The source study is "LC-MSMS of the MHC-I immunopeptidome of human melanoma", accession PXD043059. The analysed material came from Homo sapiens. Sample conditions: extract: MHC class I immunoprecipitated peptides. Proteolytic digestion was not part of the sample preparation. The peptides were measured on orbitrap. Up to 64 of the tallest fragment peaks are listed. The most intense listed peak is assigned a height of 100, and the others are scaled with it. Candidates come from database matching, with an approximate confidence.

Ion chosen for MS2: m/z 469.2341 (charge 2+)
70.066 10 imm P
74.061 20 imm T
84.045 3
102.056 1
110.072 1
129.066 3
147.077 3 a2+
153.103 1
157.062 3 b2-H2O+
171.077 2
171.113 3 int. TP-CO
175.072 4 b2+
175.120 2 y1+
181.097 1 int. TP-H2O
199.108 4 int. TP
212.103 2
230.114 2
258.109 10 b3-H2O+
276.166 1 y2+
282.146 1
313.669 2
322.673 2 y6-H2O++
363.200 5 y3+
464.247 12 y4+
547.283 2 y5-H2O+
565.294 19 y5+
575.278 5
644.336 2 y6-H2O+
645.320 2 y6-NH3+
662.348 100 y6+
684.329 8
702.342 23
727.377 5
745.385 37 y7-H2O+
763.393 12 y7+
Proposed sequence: SSTPTTSTR [99%]
Chemical formula: C36H64N12O17
Theoretical neutral mass: 936.4512 Da
Precursor error: +2.6 ppm
Bond coverage: 7 of 8
Source protein: SWI/SNF-related matrix-associated actin-dependent regulator of chromatin subfamily A member 4 (SMARCA4, P51532)
Measured neutral mass: 936.454 Da
Stretches of unproven order: none